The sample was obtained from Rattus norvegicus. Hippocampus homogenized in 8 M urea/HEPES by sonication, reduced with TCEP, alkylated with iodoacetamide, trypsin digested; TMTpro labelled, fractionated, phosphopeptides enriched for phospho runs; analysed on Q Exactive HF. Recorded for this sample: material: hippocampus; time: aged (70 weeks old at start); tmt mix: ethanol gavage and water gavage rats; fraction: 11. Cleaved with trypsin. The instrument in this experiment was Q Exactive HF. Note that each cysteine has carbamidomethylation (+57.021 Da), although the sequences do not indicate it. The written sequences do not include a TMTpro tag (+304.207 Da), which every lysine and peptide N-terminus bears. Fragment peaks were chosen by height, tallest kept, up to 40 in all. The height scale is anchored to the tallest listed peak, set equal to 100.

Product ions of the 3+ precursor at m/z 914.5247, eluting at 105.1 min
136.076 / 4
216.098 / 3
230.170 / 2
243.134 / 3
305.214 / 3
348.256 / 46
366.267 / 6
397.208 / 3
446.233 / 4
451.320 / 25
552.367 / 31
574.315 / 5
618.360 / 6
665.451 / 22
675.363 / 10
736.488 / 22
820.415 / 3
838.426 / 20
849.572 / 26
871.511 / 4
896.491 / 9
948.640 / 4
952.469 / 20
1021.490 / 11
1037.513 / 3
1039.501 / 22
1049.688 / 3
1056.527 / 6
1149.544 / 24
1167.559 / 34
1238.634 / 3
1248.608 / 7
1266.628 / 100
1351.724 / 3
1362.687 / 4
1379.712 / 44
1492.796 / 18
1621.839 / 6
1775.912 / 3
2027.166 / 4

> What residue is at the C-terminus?
Lysine, i.e. K.

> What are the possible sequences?
GPDTYNSQVLIEATVIALTK
Reliability: 0.99
Other candidates: -

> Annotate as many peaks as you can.
136.076 immonium Y
216.098 SQ internal
243.134 IE internal
305.214 tag ion
451.320 y1
552.367 y2
574.315 b3
665.451 y3
675.363 b4
736.488 y4
820.415 b5-H2O
838.426 b5
849.572 y5
948.640 y6
952.469 b6
1021.490 b7-H2O
1039.501 b7
1049.688 y7
1149.544 b8-H2O
1167.559 b8
1238.634 a9
1248.608 b9-H2O
1266.628 b9
1351.724 a10
1362.687 b10-NH3
1379.712 b10
1492.796 b11
1621.839 b12
1775.912 b14-H2O

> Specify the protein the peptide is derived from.
Neurofibromin (Nf1, P97526), residues 2262 to 2281.

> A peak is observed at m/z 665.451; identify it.
The m/z 665.451 peak is y3, meaning the last 3 residues (LTK), charge 1+.

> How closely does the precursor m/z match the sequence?
From the calculated m/z, 914.5242, an error of +0.5 ppm follows.

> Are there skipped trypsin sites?
No, none.